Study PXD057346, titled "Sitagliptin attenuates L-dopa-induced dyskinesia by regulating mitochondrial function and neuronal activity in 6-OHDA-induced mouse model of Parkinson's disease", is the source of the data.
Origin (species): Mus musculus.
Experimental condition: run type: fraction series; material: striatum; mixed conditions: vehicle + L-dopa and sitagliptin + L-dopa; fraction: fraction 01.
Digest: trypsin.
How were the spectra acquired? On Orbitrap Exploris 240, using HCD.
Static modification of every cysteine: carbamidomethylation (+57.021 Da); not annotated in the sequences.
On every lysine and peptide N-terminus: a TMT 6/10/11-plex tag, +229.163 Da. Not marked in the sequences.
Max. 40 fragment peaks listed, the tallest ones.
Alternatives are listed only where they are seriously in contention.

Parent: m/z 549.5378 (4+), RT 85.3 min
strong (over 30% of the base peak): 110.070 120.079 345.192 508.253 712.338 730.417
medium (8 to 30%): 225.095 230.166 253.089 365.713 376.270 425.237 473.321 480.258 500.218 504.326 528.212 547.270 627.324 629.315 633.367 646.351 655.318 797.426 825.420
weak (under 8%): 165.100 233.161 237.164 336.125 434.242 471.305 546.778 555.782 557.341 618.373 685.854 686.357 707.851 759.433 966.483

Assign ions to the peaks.
  376.270 y1 +K
  504.326 y2 +Q
  633.367 y3 +E
  730.417 y4 +P
  365.713 y4++
  434.242 y5++ +H
  555.782 y7++ +QD
  629.315 y8++ +F
  685.854 y9++ +L
  345.192 b1 +D
  508.253 b2 +Y
  655.318 b3 +F
  712.338 b4 +G
  825.420 b5 +L
  425.237 y5-H2O++
  546.778 y7-H2O++
  547.270 y7-NH3++
  480.258 a2
  627.324 a3
  797.426 a5
  225.095 int(DH-CO)
  253.089 int(DH)
  528.212 int(FQDH)
  110.070 Imm-H
  120.079 Imm-F
  230.166 cleaved tag
  686.357 y9++ iso1

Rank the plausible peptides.
DYFGLLFQDHPEQK (0.99)

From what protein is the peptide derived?
Band 4.1-like protein 2 (Epb41l2, O70318), residues 250 to 263.

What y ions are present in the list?
y1, y2, y3, y4, y5, y7, y8 and y9.

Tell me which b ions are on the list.
b1, b2, b3, b4 and b5.

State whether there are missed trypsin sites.
Zero.